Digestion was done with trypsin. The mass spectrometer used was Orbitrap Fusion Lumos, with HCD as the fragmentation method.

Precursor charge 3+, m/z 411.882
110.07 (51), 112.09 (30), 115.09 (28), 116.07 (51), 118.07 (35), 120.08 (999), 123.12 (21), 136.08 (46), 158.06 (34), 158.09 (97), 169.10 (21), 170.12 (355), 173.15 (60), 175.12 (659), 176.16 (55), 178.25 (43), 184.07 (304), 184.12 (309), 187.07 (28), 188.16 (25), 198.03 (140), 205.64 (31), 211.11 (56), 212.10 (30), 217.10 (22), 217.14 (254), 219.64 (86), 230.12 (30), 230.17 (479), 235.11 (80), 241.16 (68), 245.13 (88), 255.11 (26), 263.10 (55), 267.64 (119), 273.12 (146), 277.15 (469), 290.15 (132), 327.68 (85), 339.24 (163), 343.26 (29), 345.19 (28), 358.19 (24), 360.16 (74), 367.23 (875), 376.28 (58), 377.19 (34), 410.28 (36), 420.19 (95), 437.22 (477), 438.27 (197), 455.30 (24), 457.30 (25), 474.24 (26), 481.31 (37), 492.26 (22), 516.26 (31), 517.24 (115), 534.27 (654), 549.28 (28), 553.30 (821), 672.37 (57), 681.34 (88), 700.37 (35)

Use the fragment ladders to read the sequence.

The precursor at m/z 411.882, charge 3+, has a neutral mass of 1232.624 Da.

From the C-terminus, the y series, with water plus one proton (19.018) as its origin:
y1 175.12: +156.10 = R
y2 290.15: +115.03 = D
y3 437.22: +147.07 = F
y4 534.27: +97.05 = P
y5 681.34: +147.07 = F
From the last y ion up to MH+: 552.29 = maybe H + W, after taking off the terminal +229.16; order not shown

b series, N-terminal residue first, counted from a proton (1.007):
b1 367.23: +366.22 = H with the terminal +229.16
b2 438.27: +71.04 = A
b3 553.30: +115.03 = D
b4 700.37: +147.07 = F

The matched sequence, (+229.16)-HADFPFDR, has a theoretical mass of 1232.614 Da.

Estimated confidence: 0.99
Identified fragments: 175.12 y(1) +R; 290.15 y(2) +D; 437.22 y(3) +F; 534.27 y(4) +P; 267.64 y(4)^2+; 681.34 y(5) +F; 367.23 b(1) +(+229.16)-H; 184.12 b(1)^2+; 438.27 b(2) +A; 219.64 b(2)^2+; 553.30 b(3) +D; 277.15 b(3)^2+; 700.37 b(4) +F; 158.09 y(1)-17; 273.12 y(2)-17; 420.19 y(3)-17; 516.26 y(4)-18; 517.24 y(4)-17; 339.24 a(1); 410.28 a(2); 672.37 a(4); 187.07 internal AD; 217.14 internal FP-28; 235.11 internal DF-28; 245.13 internal FP; 263.10 internal DF; 360.16 internal DFP; 110.07 imm H; 112.09 imm R-17; 120.08 imm F; 230.17 cleaved tag